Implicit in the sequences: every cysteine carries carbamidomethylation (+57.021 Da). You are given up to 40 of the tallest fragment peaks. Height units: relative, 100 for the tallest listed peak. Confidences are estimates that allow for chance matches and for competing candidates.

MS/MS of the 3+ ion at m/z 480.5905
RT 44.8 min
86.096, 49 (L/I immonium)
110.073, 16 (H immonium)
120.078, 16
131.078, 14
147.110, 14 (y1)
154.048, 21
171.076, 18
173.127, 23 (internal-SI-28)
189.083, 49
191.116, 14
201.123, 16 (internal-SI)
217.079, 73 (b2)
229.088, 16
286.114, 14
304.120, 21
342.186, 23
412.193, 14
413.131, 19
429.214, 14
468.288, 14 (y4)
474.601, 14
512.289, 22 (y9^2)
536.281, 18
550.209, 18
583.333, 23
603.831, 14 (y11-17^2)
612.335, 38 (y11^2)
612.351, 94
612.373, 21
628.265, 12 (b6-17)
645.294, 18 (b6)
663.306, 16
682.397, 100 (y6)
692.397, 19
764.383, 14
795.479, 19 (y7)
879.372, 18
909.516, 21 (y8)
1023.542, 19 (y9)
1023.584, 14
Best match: SESINNIVDHAIK
P(correct): 99%
Other candidates: none found
Modified residues: none | Chemical formula: C61H102N18O22 | Monoisotopic mass: 1438.7416 Da | Bonds covered: 7 of 12 | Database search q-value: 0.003 | Protein: Bacterial non-heme ferritin (ftnA, P52093) | Measured neutral mass: 1438.750 Da | Peptide ends: one end was not made by the enzyme

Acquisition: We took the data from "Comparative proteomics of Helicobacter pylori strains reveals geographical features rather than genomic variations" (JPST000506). Sample conditions: organism: Helicobacter pylori. Digestion was done with trypsin.